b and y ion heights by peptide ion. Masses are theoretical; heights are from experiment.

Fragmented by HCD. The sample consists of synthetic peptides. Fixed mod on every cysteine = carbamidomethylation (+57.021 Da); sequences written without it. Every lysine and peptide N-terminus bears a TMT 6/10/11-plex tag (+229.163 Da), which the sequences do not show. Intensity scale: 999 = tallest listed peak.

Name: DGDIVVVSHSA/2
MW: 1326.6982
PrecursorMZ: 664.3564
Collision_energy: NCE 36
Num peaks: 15
177.087 20 y2+
314.146 340 y3+
345.197 60 b1+
401.178 190 y4+
402.219 10 b2+
500.246 60 y5+
517.246 420 b3+
576.317 60 b9++
599.315 30 y6+
619.833 160 b10++
630.330 460 b4+
729.398 999 b5+
828.466 809 b6+
927.535 440 b7+
1014.567 340 b8+

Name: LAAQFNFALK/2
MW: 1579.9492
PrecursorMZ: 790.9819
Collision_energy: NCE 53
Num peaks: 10
343.254 999 b1+
376.276 240 y1+
414.291 799 b2+
485.328 390 b3+
489.360 90 y2+
560.397 40 y3+
613.387 210 b4+
707.465 10 y4+
760.456 40 b5+
874.498 40 b6+

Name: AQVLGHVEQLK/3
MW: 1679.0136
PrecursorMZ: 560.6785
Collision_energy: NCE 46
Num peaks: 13
301.207 230 b1+
376.276 460 y1+
418.253 90 b6++
429.266 869 b2+
467.787 10 b7++
489.360 260 y2+
528.334 789 b3+
617.418 120 y3+
641.418 569 b4+
698.440 999 b5+
746.461 190 y4+
835.499 40 b6+
845.529 80 y5+

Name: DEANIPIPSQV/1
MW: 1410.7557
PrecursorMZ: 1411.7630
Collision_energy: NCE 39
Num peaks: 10
246.145 30 y2+
333.177 30 y3+
345.197 140 b1+
430.230 100 y4+
474.240 210 b2+
545.277 250 b3+
659.320 999 b4+
772.404 270 b5+
869.457 60 b6+
982.541 20 b7+

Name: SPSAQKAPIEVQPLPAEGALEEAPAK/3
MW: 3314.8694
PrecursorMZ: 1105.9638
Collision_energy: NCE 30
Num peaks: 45
317.202 70 b1+
376.276 50 y1+
529.324 30 b6++
544.366 320 y3+
564.843 90 b7++
572.324 10 b4+
613.369 10 b8++
615.403 140 y4+
669.911 90 b9++
700.383 10 b5+
706.385 210 y12++
734.432 240 b10++
744.445 100 y5+
783.966 270 b11++
811.454 110 y14++
847.996 999 b12++
873.488 120 y6+
875.483 20 y15++
896.522 130 b13++
953.064 669 b14++
986.572 90 y7+
1037.109 50 b16++
1057.609 70 y8+
1094.607 20 y19++
1101.630 110 b17++
1114.631 140 y9+
1128.678 90 b7+
1130.141 40 b18++
1165.660 90 b19++
1222.202 60 b20++
1243.673 50 y10+
1286.723 50 b21++
1314.710 30 y11+
1338.815 30 b9+
1351.244 60 b22++
1386.763 70 b23++
1411.763 390 y12+
1467.857 30 b10+
1500.344 30 y25++
1524.847 20 y13+
1566.926 50 b11+
1621.900 180 y14+
1694.984 90 b12+
1749.958 20 y15+
1905.121 30 b14+

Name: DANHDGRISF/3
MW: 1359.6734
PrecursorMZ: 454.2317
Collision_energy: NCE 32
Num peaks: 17
166.086 140 y1+
253.118 70 y2+
334.172 110 b4++
345.197 210 b1+
347.680 20 y6++
391.685 130 b5++
420.196 30 b6++
498.246 70 b7++
508.749 20 y9++
522.303 20 y4+
530.277 999 b3+
579.325 619 y5+
598.305 10 b9++
667.336 20 b4+
694.352 909 y6+
782.363 20 b5+
831.411 60 y7+

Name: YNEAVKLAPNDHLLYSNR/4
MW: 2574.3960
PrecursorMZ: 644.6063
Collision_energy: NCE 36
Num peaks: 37
175.119 130 y1+
289.162 10 y2+
376.194 80 y3+
393.234 40 b1+
451.746 80 y7++
507.276 30 b2+
509.259 20 y8++
539.257 320 y4+
566.281 10 y9++
582.345 380 b6++
604.333 220 b12+++
614.807 80 y10++
636.319 120 b3+
638.887 320 b7++
642.028 70 b13+++
647.369 20 y15+++
650.326 10 y11++
652.341 729 y5+
674.405 729 b8++
679.723 40 b14+++
707.356 100 b4+
728.397 10 y17+++
734.077 10 b15+++
765.425 539 y6+
779.953 120 b10++
801.102 20 b17+++
806.425 110 b5+
837.467 999 b11++
885.497 20 y13++
902.484 90 y7+
905.996 60 b12++
1017.511 30 y8+
1131.554 40 y9+
1228.607 130 y10+
1299.644 20 y11+
1347.804 10 b8+
1412.728 10 y12+

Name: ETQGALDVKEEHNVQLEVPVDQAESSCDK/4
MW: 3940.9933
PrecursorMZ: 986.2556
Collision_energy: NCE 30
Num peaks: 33
376.276 285 y1+
491.303 95 y2+
637.339 143 b13+++
651.333 190 y3+
670.362 285 b14+++
713.048 428 b15+++
732.846 380 y11++
738.365 333 y4+
750.743 238 b16+++
765.432 48 b10++
793.757 999 b17+++
825.397 428 y5+
826.780 428 b18+++
829.462 48 b6+
829.954 95 b11++
859.130 48 b19+++
898.483 95 b12++
944.489 190 b7+
973.182 48 b22+++
996.861 48 b23+++
1005.039 238 b14++
1025.477 238 y7+
1039.875 95 b24+++
1069.068 143 b15++
1125.610 95 b16++
1142.557 48 y18++
1153.536 143 y8+
1190.131 428 b17++
1239.666 619 b18++
1268.563 190 y9+
1337.726 95 b20++
1367.631 48 y10+
1464.684 523 y11+

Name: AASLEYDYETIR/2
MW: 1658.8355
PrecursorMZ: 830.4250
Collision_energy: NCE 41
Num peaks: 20
175.119 999 y1+
288.203 170 y2+
301.207 679 b1+
372.244 440 b2+
389.251 350 y3+
459.276 599 b3+
518.293 100 y4+
572.361 380 b4+
681.357 909 y5+
701.403 749 b5+
796.384 60 y6+
864.466 100 b6+
959.447 130 y7+
979.493 629 b7+
1088.490 50 y8+
1142.557 50 b8+
1201.573 30 y9+
1271.599 20 b9+
1288.606 50 y10+
1359.643 60 y11+

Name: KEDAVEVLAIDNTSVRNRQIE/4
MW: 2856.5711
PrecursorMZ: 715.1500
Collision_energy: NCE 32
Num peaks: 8
416.252 999 b3++
565.827 250 b6++
608.823 749 y10++
615.361 500 b7++
671.903 250 b8++
707.421 500 b9++
821.477 250 b11++
1014.048 250 y18++

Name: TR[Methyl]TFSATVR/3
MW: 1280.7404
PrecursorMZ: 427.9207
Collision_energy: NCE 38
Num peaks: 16
175.119 999 y1+
251.171 180 b2++
274.187 100 y2+
301.695 70 b3++
331.218 100 b1+
375.235 290 y3+
418.745 230 b5++
446.272 549 y4+
454.264 390 b6++
476.272 60 y8++
504.787 639 b7++
533.304 819 y5+
554.322 200 b8++
680.373 350 y6+
781.420 310 y7+
907.520 80 b6+

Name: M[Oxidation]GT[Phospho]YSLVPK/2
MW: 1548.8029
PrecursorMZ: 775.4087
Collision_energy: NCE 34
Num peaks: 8
376.276 70 y1+
377.206 50 b1+
434.227 20 b2+
473.328 999 y2+
572.397 90 y3+
772.513 50 y5+
935.576 70 y6+
1077.489 20 b7+